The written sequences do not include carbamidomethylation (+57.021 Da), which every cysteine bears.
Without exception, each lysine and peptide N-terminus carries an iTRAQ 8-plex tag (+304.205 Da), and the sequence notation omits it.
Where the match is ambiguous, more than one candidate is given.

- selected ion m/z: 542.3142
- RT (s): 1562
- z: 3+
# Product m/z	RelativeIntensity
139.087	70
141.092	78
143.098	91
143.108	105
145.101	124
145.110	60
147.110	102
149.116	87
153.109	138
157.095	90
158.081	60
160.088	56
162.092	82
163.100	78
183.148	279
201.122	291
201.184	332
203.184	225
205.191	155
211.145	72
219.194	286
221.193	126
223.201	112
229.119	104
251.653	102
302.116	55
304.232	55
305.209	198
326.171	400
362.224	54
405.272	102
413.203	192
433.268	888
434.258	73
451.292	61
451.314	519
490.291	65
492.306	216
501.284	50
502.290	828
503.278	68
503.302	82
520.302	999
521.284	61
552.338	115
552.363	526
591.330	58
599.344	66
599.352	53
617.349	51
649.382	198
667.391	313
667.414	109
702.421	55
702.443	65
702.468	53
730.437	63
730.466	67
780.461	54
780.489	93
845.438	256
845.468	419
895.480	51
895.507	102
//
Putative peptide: QSPIDIDTK (secure)
Modified residues: only the fixed ones | Chemical formula: C57[13C]14H121N17[15N]2O23 | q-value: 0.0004 | Protein: Carbonic anhydrase (CA2, A0ABI7XXQ5) | Taxon: Felis catus | Measured neutral mass: 1623.921 Da | Residues the ladder does not order: none
Ion assignments:
mz,ion
183.148,PI-CO internal
201.122,ID-CO internal
211.145,PI internal
229.119,ID internal
305.209,whole tag
326.171,PID internal
405.272,a1
413.203,SPID internal
433.268,b1
451.314,y1
492.306,a2
502.290,b2-H2O
503.278,b2-NH3
520.302,b2
552.363,y2
599.344,b3-H2O
617.349,b3
649.382,y3-H2O
667.391,y3
702.443,a4
730.437,b4
780.489,y4
845.468,b5
895.507,y5

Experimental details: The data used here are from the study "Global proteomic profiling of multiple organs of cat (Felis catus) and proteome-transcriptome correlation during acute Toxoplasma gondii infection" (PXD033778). The sample was taken from Felis catus. Conditions of this sample: time: 7 days post-infection. Enzyme: trypsin. The instrument in this experiment was TripleTOF 5600.